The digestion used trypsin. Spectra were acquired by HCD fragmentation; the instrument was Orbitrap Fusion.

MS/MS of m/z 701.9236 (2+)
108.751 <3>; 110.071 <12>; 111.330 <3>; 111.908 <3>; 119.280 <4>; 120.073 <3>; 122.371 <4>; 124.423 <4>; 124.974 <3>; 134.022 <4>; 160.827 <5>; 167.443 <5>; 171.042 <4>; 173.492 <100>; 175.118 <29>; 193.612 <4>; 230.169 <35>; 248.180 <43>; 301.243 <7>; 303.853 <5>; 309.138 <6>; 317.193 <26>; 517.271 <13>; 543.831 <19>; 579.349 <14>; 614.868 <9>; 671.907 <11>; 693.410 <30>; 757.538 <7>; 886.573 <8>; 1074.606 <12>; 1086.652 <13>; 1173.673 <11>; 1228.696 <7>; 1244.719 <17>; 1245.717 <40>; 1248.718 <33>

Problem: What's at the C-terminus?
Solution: Arginine, written R.

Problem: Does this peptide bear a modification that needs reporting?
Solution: Yes (a TMT 6/10/11-plex tag on the N-terminus and a TMT 6/10/11-plex tag on K2).

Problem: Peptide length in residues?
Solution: Residues: 9.

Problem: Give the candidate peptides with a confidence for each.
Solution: [+229.1629]-VK[+229.1629]AEAEAAR, confident, 99%

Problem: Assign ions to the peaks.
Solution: 175.12 y1 | 230.17 whole tag | 301.24 a1 | 317.19 y3 | 517.27 y5 | 543.83 b6^2 | 579.35 b7^2 | 614.87 b8^2 | 693.41 p-17^2 | 757.54 b3 | 886.57 b4 | 1074.61 y8 | 1086.65 b6

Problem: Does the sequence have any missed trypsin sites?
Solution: 1: after K2.

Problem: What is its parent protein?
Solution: Plectin (A0A8D0NHE9), residues 2283 to 2291; number of other genes with the same peptide: 23.

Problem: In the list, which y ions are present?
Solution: y1, y3, y5 and y8.